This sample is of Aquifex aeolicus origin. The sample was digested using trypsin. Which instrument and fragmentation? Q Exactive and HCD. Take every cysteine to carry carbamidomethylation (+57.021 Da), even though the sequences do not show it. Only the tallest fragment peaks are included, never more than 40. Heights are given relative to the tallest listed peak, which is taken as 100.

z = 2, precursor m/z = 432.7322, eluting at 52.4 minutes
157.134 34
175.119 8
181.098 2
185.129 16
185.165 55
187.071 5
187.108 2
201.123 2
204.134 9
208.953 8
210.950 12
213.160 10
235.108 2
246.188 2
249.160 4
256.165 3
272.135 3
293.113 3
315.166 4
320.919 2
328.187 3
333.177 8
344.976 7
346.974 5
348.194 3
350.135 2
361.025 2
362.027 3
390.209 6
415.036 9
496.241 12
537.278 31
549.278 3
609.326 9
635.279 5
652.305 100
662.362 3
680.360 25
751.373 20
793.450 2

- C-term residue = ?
  R, that is, arginine.

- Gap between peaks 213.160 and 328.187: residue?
  Observed 115.027, residue mass 115.027, matched to aspartate (D).

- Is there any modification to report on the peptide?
  Negative.

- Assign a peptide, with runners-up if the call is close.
  LVDFTNR
Assignment confidence: 99%

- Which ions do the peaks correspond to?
  175.119 y1+; 185.165 a2+; 213.160 b2+; 272.135 y2-NH3+; 328.187 b3+; 390.209 y3+; 537.278 y4+; 635.279 y5-NH3+; 652.305 y5+; 751.373 y6+
Another precursor seems to contribute: ALALYEGK (2+), giving 185.129 b2+; 204.134 y2+; 256.165 b3+; 333.177 y3+; 496.241 y4+; 609.326 y5+; 680.360 y6+; 793.450 y7+